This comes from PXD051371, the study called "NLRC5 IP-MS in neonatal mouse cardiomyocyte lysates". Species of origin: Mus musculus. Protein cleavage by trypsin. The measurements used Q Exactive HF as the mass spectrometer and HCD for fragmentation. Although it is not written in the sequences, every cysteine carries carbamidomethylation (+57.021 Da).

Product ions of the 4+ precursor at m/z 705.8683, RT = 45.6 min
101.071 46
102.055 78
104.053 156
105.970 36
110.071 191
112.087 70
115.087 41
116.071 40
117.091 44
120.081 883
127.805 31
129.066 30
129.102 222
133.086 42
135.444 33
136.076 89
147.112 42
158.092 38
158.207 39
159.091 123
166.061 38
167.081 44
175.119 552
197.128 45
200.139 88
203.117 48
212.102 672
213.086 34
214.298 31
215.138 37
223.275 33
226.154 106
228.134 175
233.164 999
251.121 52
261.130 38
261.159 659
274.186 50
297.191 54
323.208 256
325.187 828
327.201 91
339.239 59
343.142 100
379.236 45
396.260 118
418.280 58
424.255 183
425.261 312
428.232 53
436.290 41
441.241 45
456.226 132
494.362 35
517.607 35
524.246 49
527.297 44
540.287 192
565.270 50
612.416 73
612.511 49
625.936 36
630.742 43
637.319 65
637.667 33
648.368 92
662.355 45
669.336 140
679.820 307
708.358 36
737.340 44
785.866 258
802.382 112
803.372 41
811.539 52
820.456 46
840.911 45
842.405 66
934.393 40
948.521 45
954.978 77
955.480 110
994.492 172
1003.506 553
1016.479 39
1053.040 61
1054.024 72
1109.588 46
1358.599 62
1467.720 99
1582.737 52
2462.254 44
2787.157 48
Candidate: LFMPNLVPPKIPDGERVDFDDIHR (0.99)
Molecular formula: C128H198N34O36S | Theoretical neutral mass: 2819.4429 Da | Matched intensity: 76% | Backbone bonds with an ion: 14 of 23 | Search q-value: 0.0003 | Source protein: Troponin T, cardiac muscle (Tnnt2, P50752) | Location: 82-105 | Taxon: Mus musculus | Neutral mass: 2819.444 Da | Order taken from the database: L1-F2, M3-N5, P9-K10, G14-R16, V17-D18, F19-D20, I22-H23
Explained peaks: {"175.119": "y1 +R", "425.261": "y3 +IH", "540.287": "y4 +D", "802.382": "y6 +FD", "1016.479": "y8 +VD", "679.820": "y11++ +GER", "737.340": "y12++ +D", "785.866": "y13++ +P", "524.246": "y13+++", "842.405": "y14++ +I", "954.978": "y16++ +PK", "1003.506": "y17++ +P", "669.336": "y17+++", "1053.040": "y18++ +V", "1109.588": "y19++ +L", "261.159": "b2 +LF", "158.092": "y1-NH3", "994.492": "y17-H2O++", "233.164": "a2", "197.128": "int. VP", "200.139": "int. NL-CO", "212.102": "int. PN", "213.086": "int. PD", "226.154": "int. PK", "228.134": "int. NL", "323.208": "int. PPK", "325.187": "int. PNL", "327.201": "int. NLV", "339.239": "int. PKI", "343.142": "int. MPN", "424.255": "int. PNLV", "436.290": "int. PPKI", "456.226": "int. MPNL", "648.368": "int. PPKIPD", "102.055": "Imm-E", "104.053": "Imm-M", "110.071": "Imm-H", "112.087": "Imm-R-NH3", "120.081": "Imm-F", "955.480": "y16++ 13C"}